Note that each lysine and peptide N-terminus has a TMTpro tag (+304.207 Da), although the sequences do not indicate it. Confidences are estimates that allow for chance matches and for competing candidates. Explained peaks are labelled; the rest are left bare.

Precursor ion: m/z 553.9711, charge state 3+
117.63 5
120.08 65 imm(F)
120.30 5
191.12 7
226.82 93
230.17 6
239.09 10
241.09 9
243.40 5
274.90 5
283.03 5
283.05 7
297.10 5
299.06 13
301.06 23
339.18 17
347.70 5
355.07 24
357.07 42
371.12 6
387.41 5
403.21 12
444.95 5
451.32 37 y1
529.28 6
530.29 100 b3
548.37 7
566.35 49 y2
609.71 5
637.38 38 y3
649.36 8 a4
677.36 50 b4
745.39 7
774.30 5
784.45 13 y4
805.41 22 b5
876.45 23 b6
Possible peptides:
- D[Dehydrated]AGFQAFADK	85%
Modifications: dehydration on D1
Elemental formula: C64[13C]14H116N14[15N]4O21
Theoretical neutral mass: 1658.8914 Da
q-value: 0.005
Measured neutral mass: 1658.891 Da

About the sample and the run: Enzyme used for proteolysis: trypsin. Instrument of acquisition: Orbitrap Fusion Lumos.